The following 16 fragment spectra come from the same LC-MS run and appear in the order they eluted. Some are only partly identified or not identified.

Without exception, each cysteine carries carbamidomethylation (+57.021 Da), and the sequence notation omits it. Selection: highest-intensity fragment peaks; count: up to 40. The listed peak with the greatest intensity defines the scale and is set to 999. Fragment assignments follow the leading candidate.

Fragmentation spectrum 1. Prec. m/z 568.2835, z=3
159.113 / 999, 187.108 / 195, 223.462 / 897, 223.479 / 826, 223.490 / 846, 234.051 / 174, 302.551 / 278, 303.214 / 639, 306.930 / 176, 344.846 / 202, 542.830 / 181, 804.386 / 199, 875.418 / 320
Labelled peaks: y2 = 303.214; y6 = 804.386; y7 = 875.418; b2 = 187.108; a2 = 159.113
Best candidate: SVQAANKEAEEQDKR (90%)
Modifications: none | Mass error: +0.3 ppm | Backbone bonds with an ion: 4 of 14 | Order taken from the database: S1-V2, Q3-E8, E10-D13, K14-R15

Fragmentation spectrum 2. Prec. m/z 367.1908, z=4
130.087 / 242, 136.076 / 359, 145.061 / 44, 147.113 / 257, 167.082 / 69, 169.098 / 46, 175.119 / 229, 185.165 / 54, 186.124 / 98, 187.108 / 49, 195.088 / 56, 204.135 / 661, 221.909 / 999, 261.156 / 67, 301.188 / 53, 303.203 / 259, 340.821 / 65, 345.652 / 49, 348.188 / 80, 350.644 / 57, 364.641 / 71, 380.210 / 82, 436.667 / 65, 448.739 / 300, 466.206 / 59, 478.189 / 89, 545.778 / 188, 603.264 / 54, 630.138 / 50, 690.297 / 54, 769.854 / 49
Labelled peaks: no assignments
Best candidate: unidentified

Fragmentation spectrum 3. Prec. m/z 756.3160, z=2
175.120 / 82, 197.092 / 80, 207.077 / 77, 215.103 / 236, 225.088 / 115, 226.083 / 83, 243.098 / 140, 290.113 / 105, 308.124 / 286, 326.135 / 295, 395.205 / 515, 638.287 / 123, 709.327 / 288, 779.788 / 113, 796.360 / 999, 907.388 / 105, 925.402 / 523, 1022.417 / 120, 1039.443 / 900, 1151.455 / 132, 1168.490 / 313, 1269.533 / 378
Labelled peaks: no assignments
Best candidate: no peptide assigned

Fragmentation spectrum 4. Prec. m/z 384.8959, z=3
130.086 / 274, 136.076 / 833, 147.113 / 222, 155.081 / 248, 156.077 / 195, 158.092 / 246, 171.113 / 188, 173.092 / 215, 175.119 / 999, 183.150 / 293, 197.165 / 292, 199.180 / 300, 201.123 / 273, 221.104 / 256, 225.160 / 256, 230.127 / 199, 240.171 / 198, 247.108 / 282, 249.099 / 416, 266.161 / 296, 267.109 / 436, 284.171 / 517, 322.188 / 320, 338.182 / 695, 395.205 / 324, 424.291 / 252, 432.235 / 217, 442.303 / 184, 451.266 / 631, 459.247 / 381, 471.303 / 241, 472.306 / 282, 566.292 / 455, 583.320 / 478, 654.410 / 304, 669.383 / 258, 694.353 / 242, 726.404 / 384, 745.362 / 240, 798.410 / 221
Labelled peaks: y1 = 147.113; y2 = 284.171; y5 = 583.320; y7 = 798.410; b4 = 442.303; y1-NH3 = 130.086; y2-H2O = 266.161; y3-H2O = 395.205; y5-NH3 = 566.292; y6-NH3 = 694.353; b2-NH3 = 225.160; b4-H2O = 424.291
Best candidate: KLISQGLEHK (95%)
Modifications: none | Mass error: -0.3 ppm | Backbone bonds with an ion: 5 of 9 | Order taken from the database: K1-I3, G6-E8

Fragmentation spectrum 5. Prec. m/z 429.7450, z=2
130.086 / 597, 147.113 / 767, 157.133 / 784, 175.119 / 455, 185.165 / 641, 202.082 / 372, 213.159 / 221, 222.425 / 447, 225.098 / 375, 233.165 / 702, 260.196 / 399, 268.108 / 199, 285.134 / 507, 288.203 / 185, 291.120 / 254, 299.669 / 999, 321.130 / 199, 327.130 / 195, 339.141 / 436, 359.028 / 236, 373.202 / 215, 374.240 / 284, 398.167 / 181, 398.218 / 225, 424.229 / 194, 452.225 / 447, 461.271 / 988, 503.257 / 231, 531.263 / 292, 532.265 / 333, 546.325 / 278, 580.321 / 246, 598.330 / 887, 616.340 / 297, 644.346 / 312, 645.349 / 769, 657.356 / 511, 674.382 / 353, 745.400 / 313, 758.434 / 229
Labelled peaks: y1 = 147.113; y2 = 260.196; y3 = 374.240; y4 = 461.271; y5 = 598.330; y5++ = 299.669; y6 = 745.400; y6++ = 373.202; b3 = 398.218; y1-NH3 = 130.086; y5-H2O = 580.321; a2 = 233.165; int(HSN-H2O) = 321.130; int(HSN) = 339.141; int(HSNL) = 452.225
Best candidate: LFHSNLK (98%)
Modifications: none | Mass error: -0.6 ppm | Backbone bonds with an ion: 6 of 6 | Order taken from the database: none

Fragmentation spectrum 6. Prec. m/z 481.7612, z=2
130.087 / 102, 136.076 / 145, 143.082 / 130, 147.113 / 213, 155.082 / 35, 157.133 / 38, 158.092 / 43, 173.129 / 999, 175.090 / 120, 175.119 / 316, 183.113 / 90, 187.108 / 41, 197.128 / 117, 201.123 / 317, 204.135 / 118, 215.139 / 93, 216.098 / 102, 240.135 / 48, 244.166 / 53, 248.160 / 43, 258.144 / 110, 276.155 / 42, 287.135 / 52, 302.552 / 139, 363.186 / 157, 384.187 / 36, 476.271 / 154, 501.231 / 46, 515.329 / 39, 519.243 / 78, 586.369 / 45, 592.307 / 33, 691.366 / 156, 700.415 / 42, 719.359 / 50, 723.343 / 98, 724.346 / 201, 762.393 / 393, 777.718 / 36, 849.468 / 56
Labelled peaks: y1 = 147.113; y2 = 276.155; y3 = 363.186; y4 = 476.271; y6 = 691.366; y7 = 762.393; b2 = 201.123; y1-NH3 = 130.087; y2-H2O = 258.144; b2-H2O = 183.113; a2 = 173.129; a3 = 244.166; int(SQ) = 216.098; int(ASQ) = 287.135
Best candidate: SLASQISEK (95%)
Modifications: none | Mass error: -0.2 ppm | Backbone bonds with an ion: 6 of 8 | Order taken from the database: S1-L2, S4-Q5

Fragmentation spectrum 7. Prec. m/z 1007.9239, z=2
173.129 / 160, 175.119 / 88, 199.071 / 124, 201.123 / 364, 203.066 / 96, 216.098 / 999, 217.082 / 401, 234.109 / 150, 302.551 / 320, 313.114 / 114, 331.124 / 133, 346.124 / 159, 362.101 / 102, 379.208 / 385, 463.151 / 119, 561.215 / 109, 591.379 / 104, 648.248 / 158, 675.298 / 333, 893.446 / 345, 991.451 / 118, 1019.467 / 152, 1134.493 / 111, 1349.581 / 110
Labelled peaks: y2 = 234.109; b2 = 201.123; b6 = 675.298; b9 = 1019.467; b10 = 1134.493; b12 = 1349.581; y2-H2O = 216.098; y2-NH3 = 217.082; y6-H2O = 648.248; a2 = 173.129; int(DS) = 203.066; int(DSQ-H2O) = 313.114; int(DSQ) = 331.124; int(TED) = 346.124; int(MDD) = 362.101; int(TMDD) = 463.151
Best candidate: VTMDDLKSEDSQTEDSQS (90%)
Modifications: none | Mass error: +0.6 ppm | Backbone bonds with an ion: 6 of 17 | Order taken from the database: V1-T2, M3-L6, K7-E9, S11-Q12, T13-S16, Q17-S18

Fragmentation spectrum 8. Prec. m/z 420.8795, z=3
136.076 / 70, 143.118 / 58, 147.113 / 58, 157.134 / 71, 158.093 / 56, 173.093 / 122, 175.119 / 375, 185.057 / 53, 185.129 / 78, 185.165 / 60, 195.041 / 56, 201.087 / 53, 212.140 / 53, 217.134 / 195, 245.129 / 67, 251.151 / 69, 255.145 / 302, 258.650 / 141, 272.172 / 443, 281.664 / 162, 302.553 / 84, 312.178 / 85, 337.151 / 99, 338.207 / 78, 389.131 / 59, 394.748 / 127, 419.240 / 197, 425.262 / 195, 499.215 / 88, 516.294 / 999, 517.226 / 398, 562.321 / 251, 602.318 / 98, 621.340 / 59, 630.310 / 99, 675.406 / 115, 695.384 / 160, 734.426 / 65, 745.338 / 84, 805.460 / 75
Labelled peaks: no assignments
Best candidate: no reliable match

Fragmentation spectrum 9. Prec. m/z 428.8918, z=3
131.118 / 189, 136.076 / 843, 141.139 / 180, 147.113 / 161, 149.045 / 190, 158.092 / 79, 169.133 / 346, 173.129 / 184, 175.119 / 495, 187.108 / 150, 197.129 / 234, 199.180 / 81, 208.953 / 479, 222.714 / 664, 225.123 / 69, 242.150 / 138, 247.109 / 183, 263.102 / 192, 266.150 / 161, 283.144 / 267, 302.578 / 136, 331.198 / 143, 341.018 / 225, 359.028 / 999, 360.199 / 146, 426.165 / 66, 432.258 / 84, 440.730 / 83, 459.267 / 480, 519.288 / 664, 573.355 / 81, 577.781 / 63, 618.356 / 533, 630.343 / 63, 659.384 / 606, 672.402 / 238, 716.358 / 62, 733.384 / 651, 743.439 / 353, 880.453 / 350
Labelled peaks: y1 = 175.119; y3 = 432.258; y4 = 519.288; y5 = 618.356; y6 = 733.384; y7 = 880.453; y7++ = 440.730; b2 = 242.150; y1-NH3 = 158.092; y6-NH3 = 716.358; y9-NH3++ = 577.781; b2-NH3 = 225.123; int(YFD) = 426.165; imm Y = 136.076
Best candidate: LQYFDVSKER (90%); LQYFDVTKDR (10%)
Modifications: none | Mass error: +2.0 ppm | Backbone bonds with an ion: 7 of 9 | Order taken from the database: L1-Q2, K8-E9

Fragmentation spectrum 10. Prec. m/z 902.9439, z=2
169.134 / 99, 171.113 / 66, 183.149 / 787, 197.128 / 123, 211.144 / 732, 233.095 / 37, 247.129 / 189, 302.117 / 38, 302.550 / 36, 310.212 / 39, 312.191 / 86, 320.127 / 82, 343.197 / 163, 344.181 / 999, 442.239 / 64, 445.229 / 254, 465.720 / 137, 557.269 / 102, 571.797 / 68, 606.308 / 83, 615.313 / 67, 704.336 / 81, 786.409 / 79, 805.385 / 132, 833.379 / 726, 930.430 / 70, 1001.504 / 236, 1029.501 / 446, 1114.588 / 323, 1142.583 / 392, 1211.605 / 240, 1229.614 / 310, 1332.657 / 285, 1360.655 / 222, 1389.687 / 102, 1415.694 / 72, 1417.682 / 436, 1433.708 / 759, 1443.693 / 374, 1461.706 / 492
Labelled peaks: no assignments
Best candidate: none found

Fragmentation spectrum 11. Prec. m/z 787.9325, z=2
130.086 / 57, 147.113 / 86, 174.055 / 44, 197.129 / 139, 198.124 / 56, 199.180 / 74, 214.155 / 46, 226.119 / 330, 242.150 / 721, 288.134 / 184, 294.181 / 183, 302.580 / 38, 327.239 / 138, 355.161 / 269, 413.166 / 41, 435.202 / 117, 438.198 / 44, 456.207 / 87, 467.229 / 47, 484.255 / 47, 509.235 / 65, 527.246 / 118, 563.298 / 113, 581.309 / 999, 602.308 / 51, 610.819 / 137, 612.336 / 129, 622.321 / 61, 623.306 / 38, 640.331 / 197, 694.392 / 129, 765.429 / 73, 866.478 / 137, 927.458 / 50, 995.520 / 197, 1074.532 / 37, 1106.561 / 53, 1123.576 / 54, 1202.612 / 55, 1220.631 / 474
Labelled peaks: no assignments
Best candidate: no confident match

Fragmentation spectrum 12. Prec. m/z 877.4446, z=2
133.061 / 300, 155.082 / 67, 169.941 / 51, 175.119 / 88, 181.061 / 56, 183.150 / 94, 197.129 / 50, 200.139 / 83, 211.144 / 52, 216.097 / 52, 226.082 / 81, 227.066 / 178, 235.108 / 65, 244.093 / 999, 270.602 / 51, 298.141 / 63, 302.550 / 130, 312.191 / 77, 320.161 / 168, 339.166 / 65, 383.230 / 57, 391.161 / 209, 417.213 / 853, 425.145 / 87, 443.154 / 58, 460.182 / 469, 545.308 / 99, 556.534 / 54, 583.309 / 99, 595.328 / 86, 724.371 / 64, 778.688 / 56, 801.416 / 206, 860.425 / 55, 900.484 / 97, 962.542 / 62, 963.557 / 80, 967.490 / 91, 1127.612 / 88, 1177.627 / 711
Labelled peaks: y5 = 595.328; y6 = 724.371; y9 = 967.490; y11 = 1177.627; b2 = 244.093; b3 = 391.161; b2-H2O = 226.082; b2-NH3 = 227.066; b4-H2O = 460.182; a2 = 216.097; int(PI-CO) = 183.150; int(VP) = 197.129; int(PI) = 211.144; int(FS) = 235.108; int(PIT) = 312.191; int(PITA) = 383.230; int(PITAAE) = 583.309
Best candidate: DQFSVPITAAEFAVMK (90%)
Modifications: none | Mass error: -0.6 ppm | Backbone bonds with an ion: 6 of 15 | Order taken from the database: D1-Q2, S4-V5, P6-I7, T8-A10, F12-K16

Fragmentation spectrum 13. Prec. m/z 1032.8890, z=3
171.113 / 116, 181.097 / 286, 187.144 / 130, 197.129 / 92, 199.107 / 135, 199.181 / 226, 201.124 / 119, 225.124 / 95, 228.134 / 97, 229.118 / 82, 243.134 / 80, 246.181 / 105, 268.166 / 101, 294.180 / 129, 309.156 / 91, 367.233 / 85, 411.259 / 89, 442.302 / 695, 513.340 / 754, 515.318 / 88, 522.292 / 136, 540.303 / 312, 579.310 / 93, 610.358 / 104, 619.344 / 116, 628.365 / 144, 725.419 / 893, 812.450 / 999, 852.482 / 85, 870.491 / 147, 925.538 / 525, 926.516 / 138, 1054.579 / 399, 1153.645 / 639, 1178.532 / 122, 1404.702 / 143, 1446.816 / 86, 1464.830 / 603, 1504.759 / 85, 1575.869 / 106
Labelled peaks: no assignments
Best candidate: unassigned

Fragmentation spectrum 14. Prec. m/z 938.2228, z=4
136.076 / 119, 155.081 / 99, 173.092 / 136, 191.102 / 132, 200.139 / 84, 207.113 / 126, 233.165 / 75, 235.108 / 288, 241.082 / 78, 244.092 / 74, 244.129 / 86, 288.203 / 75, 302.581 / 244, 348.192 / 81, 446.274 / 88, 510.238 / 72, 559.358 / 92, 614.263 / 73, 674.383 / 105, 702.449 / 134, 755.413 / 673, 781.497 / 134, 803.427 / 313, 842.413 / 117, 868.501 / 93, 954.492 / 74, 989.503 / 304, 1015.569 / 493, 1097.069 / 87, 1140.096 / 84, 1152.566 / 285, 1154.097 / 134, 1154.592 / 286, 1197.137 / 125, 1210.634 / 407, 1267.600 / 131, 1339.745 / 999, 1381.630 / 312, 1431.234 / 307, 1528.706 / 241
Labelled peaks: no assignments
Best candidate: no confident match

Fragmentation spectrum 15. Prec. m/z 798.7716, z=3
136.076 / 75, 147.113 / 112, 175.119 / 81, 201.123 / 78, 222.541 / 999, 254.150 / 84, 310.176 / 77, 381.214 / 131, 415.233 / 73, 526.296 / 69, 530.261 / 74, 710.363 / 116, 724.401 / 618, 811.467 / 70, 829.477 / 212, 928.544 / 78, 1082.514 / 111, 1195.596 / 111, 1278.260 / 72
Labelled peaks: y1 = 147.113; y2 = 310.176; y3 = 381.214; y6 = 724.401; y9 = 1082.514; y10 = 1195.596; b8 = 829.477; b9 = 928.544; b5-H2O = 526.296; b8-H2O = 811.467; int(PFVA) = 415.233; imm Y = 136.076
Best candidate: TKVNTATIVGTLIDQDPFVAYK (90%)
Modifications: none | Mass error: +3.6 ppm | Backbone bonds with an ion: 8 of 21 | Order taken from the database: T1-I8, G10-L12, D14-D16, P17-V19

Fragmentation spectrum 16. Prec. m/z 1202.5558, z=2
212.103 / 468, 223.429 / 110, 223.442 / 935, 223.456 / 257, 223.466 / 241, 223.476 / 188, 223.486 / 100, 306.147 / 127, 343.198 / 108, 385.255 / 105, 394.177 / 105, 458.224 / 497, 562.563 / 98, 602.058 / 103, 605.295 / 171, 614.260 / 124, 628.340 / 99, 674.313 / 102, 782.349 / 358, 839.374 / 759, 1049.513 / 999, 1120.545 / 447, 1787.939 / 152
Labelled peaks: no assignments
Best candidate: no reliable match

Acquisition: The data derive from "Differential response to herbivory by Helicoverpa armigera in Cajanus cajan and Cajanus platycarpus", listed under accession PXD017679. Species of origin: Cajanus cajan. Conditions of this sample: material: leaf. Digestion enzyme: trypsin. The mass spectrometer was Q Exactive HF.